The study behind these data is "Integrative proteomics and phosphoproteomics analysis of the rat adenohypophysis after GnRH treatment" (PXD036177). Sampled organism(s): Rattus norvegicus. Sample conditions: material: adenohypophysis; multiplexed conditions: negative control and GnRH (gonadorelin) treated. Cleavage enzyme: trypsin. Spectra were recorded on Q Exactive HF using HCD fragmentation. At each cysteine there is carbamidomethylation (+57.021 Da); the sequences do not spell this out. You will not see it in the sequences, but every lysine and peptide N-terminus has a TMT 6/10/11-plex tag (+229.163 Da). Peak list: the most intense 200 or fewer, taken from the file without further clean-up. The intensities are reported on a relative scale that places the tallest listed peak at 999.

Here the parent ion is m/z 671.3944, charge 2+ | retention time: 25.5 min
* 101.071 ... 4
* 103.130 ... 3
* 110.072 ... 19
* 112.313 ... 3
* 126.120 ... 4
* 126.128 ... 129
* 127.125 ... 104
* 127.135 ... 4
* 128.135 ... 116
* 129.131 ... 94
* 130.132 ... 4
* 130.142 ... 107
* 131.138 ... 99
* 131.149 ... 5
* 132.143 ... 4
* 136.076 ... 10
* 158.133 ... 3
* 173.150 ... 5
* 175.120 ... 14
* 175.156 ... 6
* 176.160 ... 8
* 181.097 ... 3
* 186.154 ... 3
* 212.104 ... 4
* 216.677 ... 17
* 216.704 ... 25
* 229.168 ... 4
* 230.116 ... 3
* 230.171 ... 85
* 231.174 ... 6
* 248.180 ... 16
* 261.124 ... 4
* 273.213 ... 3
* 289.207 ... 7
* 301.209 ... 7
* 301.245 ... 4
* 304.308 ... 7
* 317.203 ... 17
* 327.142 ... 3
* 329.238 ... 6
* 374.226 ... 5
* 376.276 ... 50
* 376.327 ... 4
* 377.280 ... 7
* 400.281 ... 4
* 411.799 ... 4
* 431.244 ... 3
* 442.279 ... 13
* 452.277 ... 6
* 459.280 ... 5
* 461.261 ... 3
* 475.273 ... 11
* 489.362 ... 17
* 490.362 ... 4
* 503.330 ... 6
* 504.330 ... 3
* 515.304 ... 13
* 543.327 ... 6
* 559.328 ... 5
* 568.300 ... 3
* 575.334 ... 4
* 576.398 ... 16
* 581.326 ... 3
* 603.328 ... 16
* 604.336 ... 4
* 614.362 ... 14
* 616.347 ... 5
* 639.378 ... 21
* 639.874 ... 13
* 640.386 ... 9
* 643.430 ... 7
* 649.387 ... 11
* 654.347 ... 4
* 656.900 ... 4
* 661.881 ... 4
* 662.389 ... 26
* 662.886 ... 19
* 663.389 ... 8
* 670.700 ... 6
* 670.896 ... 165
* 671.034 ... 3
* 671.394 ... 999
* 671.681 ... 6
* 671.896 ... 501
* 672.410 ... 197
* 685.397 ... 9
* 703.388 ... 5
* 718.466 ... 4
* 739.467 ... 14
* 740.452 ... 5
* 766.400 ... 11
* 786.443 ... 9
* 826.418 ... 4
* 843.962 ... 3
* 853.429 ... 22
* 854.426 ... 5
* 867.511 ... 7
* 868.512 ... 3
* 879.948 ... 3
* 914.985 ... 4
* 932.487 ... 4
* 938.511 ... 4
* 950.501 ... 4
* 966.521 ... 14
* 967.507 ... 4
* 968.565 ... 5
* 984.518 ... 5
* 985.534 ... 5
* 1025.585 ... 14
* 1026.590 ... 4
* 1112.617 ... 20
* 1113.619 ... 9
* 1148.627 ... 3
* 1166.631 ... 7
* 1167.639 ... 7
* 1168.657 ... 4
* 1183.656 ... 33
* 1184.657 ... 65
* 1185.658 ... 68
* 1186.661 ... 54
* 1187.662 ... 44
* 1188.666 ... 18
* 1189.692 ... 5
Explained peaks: {"101.071": "immonium Q", "126.120": "reporter", "126.128": "reporter", "127.125": "reporter", "127.135": "reporter", "128.135": "reporter", "129.131": "reporter", "130.132": "reporter", "130.142": "reporter", "131.138": "reporter", "131.149": "reporter", "132.143": "reporter 13C", "136.076": "immonium Y", "230.171": "whole tag", "231.174": "whole tag 13C", "289.207": "a1", "317.203": "b1", "374.226": "b2", "376.276": "y1", "377.280": "y1 13C", "475.273": "b3", "489.362": "y2", "490.362": "y2 13C", "575.334": "a4", "576.398": "y3", "603.328": "b4", "604.336": "b4 13C", "662.389": "parent-H2O^2+", "662.886": "parent-H2O^2+ 13C", "663.389": "parent-H2O^2+ 13C2", "671.394": "parent^2+", "671.896": "parent^2+ 13C", "739.467": "y4", "766.400": "b5", "853.429": "b6", "854.426": "b6 13C", "867.511": "y5", "868.512": "y5 13C", "966.521": "b7", "968.565": "y6", "1025.585": "y7", "1026.590": "y7 13C"}
Suggested sequence: SGTQYSLK
How sure: near certain
Formula: C54[13C]8H102N12[15N]2O18
Calculated mass: 1340.7706 Da
Mass error: +2.7 ppm
Backbone bonds with an ion: 7 of 7